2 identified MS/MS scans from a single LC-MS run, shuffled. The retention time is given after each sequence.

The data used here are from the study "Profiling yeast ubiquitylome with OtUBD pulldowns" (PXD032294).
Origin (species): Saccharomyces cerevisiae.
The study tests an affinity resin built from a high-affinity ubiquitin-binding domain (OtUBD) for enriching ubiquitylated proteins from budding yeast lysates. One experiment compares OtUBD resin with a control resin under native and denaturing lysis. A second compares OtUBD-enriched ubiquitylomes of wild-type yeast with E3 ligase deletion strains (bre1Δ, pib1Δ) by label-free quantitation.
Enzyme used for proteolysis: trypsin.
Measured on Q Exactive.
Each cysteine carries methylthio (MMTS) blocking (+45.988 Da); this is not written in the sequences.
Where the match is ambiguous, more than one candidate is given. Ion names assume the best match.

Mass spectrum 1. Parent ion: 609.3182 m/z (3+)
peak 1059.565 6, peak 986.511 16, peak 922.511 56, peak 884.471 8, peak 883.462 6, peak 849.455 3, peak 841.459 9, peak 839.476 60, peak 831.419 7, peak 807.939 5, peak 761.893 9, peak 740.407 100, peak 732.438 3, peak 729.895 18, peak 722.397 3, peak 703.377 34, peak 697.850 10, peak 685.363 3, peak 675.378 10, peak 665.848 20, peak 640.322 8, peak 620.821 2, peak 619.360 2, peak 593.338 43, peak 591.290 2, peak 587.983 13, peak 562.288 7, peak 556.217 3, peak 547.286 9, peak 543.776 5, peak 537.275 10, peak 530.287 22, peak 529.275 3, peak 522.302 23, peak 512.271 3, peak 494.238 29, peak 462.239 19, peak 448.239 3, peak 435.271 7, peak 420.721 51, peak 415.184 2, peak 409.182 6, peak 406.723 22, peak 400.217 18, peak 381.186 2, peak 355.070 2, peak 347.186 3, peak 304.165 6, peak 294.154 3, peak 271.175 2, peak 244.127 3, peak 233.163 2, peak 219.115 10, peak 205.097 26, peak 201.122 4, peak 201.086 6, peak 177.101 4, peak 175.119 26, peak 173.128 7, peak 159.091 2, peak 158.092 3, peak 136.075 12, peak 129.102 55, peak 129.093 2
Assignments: 175.119 = y1; 435.271 = y3; 522.302 = y4; 593.338 = y5; 740.407 = y6; 839.476 = y7; 986.511 = y8; 562.288 = y9++; 697.850 = y12++; 761.893 = y13++; 205.097 = b2; 304.165 = b3; 547.286 = b5; 703.377 = b7; 420.721 = b8++; 494.238 = b9++; 543.776 = b10++; 158.092 = y1-NH3; 271.175 = y2-NH3; 722.397 = y6-H2O; 922.511 = y8-CH4SO; 1059.565 = y9-CH4SO; 530.287 = y9-CH4SO++; 665.848 = y12-CH4SO++; 729.895 = y13-CH4SO++; 831.419 = y15-NH3++; 529.275 = b5-H2O; 685.363 = b7-H2O; 177.101 = a2; 675.378 = a7; 587.983 = parent-CH4SO+++; 244.127 = internal-KN[Deamidated]; 294.154 = internal-GVH; 400.217 = internal-GVKN[Deamidated]; 409.182 = internal-N[Deamidated]GVH
Sequences that fit: {"FGVKN[Deamidated]GVHM[Oxidation]VFASFIR": 0.99}
tR = 133.6 min

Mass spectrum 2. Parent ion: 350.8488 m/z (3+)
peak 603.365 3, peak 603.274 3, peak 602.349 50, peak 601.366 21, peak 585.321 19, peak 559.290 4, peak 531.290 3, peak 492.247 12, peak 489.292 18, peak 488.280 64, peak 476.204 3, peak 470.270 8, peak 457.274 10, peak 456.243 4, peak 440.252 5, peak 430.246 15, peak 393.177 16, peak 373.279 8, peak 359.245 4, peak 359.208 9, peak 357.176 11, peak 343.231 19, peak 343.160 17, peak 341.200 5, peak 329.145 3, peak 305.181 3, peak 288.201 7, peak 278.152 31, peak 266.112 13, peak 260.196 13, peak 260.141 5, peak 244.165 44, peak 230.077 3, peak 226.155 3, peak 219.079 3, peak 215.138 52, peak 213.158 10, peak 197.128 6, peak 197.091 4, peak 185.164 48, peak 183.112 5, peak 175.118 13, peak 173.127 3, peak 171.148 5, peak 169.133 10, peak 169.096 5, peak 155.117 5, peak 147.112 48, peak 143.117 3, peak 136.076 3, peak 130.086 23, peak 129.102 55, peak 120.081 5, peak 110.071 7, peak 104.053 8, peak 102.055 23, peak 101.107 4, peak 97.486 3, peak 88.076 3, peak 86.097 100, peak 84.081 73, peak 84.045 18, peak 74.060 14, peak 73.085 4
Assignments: 147.112 = y1; 74.060 = y1++; 278.152 = y2; 393.177 = y3; 197.091 = y3++; 492.247 = y4; 260.141 = b2; 359.208 = b3; 430.246 = b4; 559.290 = b5; 129.102 = y1-H2O; 130.086 = y1-NH3; 603.274 = y5-H2O; 341.200 = b3-H2O; 101.107 = a1; 531.290 = a5; 84.045 = E-H2O immonium; 84.081 = K-NH3 immonium; 102.055 = E immonium; 104.053 = M immonium
Sequences that fit: {"KMVAEVDMK": 0.99}
tR = 50.5 min